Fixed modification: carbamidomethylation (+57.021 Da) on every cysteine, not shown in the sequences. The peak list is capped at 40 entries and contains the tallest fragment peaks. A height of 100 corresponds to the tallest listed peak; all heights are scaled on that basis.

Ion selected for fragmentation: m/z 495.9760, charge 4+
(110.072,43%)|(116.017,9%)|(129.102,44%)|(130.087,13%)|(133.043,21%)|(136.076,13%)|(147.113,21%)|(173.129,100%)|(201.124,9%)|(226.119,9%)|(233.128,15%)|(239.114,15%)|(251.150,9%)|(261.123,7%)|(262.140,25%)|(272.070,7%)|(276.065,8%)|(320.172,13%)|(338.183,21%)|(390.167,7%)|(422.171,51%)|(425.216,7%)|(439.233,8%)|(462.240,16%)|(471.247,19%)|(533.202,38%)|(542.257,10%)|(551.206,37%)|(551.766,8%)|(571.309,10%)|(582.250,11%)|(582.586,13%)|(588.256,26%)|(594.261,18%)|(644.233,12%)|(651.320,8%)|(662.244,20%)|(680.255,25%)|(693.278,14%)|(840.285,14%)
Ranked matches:
#1 SIHTGKKPYECEECDK, high, 99%
PTMs: only the fixed ones; Molecular formula: C82H129N23O30S2; Precursor error: +1.6 ppm; Intensity explained: 74%; Cleavages seen: 8 of 15; Precursor neutral mass: 1979.875 Da; Residues whose order the peaks leave open: S1-I2, G5-E10
Peak annotations: 110.072 (Imm-H), 129.102 (y1-H2O), 130.087 (y1-NH3), 133.043 (Imm-C(cam)), 136.076 (Imm-Y), 147.113 (y1), 173.129 (a2), 201.124 (b2), 233.128 (internal PY-CO), 239.114 (internal HT), 251.150 (internal IH), 261.123 (internal PY), 262.140 (y2), 276.065 (internal CD), 320.172 (b3-H2O), 338.183 (b3), 390.167 (internal PYE), 422.171 (y3), 439.233 (b4), 533.202 (y4-H2O), 571.309 (b10(2+)), 594.261 (y14(3+)), 651.320 (b11(2+)), 662.244 (y5-H2O), 680.255 (y5), 840.285 (y6)

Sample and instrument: Sample details: run type: standard. Fragment ions were generated by HCD. The peptides are synthetic standards.